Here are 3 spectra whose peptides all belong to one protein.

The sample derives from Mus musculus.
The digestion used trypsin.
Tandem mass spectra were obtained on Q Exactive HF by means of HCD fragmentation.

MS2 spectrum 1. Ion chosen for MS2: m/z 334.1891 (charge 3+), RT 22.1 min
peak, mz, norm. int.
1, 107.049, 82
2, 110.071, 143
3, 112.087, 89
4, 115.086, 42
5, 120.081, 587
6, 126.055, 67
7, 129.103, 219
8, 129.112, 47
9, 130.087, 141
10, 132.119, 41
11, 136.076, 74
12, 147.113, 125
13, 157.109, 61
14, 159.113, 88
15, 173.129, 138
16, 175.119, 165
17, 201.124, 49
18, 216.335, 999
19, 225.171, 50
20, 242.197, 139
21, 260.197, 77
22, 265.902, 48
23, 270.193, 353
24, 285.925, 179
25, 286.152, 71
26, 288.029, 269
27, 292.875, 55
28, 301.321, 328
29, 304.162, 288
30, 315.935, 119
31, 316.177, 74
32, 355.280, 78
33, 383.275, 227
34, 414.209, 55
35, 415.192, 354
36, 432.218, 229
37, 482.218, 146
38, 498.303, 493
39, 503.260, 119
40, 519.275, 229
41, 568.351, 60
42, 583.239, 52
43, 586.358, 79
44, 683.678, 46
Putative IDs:
#1 RLLDAQER [high]
Ions assigned: 498.30 = b4, 415.19 = y3-NH3, 270.19 = b2, 304.16 = y2, 432.22 = y3, 383.28 = b3, 175.12 = y1, 242.20 = a2, 503.26 = y4, 112.09 = imm(R-NH3), 355.28 = a3, 286.15 = y2-H2O, 157.11 = y1-H2O, 414.21 = y3-H2O, 129.11 = a1

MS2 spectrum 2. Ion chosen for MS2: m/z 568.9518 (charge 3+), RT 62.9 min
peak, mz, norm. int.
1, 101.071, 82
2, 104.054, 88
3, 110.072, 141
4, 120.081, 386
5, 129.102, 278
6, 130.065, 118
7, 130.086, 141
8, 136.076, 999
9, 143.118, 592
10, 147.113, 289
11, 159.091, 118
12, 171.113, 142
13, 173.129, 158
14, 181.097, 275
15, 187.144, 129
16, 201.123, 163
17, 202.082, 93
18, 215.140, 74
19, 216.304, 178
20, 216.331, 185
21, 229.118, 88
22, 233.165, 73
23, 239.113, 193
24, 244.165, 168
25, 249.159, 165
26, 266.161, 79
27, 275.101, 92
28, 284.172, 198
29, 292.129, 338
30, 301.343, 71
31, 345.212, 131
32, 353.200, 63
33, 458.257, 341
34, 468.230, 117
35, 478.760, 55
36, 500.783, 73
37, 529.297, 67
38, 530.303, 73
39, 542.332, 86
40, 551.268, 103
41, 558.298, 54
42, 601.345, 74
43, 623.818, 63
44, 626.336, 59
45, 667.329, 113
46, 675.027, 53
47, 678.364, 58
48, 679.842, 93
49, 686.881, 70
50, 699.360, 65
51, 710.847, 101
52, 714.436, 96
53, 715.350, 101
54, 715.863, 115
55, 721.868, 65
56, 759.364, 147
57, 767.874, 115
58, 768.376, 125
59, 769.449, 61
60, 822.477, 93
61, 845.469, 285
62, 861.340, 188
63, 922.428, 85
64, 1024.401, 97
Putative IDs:
#1 GLNSSMDMARLPSPTK [high]
Ions assigned: 143.12 = a2, 147.11 = y1, 129.10 = y1-H2O, 759.36 = y14-NH3++, 171.11 = b2, 130.09 = y1-NH3, 345.21 = y3, 768.38 = y14++ isotope, 767.87 = y14++, 667.33 = y12++, 710.85 = y13++, 104.05 = imm(M), 500.78 = y9++, 529.30 = y5, 623.82 = y11++, 558.30 = y10++

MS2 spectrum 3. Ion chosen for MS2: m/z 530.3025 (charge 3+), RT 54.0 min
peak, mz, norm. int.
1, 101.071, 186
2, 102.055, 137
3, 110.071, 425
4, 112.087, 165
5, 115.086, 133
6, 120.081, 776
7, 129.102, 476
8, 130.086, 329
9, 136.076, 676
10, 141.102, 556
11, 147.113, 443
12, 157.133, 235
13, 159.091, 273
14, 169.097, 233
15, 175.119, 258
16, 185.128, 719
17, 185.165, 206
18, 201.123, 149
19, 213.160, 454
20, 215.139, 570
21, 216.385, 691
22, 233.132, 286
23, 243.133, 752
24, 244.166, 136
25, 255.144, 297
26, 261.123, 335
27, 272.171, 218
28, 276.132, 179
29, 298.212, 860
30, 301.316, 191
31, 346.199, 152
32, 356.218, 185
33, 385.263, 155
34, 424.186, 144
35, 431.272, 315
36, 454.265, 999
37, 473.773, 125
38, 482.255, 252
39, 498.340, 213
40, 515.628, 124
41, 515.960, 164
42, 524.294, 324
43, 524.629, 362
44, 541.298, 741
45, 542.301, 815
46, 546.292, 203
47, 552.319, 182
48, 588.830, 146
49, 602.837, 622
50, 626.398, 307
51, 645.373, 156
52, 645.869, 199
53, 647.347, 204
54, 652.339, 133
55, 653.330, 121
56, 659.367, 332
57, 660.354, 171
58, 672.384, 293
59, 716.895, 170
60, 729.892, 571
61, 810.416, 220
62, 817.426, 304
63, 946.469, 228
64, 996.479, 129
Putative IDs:
#1 LDRTSSFRQILPR [high]
Ions assigned: 454.27 = y11+++, 120.08 = imm(F), 729.89 = y12-NH3++, 524.63 = p-NH3+++, 659.37 = b11++, 524.29 = p-H2O+++, 626.40 = y5, 255.14 = y2-NH3, 672.38 = y11-NH3++, 175.12 = y1, 482.26 = b8++, 946.47 = b8-NH3, 272.17 = y2, 498.34 = y4, 546.29 = b9++, 101.07 = imm(Q), 552.32 = y9++, 112.09 = imm(R-NH3), 201.12 = a2

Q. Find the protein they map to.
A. Ras/Rap GTPase-activating protein SynGAP (Syngap1, F6SEU4).

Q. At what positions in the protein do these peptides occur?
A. LDRTSSFRQILPR (150-162), GLNSSMDMARLPSPTK (776-791), RLLDAQER (1287-1294).

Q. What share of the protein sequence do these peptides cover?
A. covered=37; length=1340 residues; coverage=3%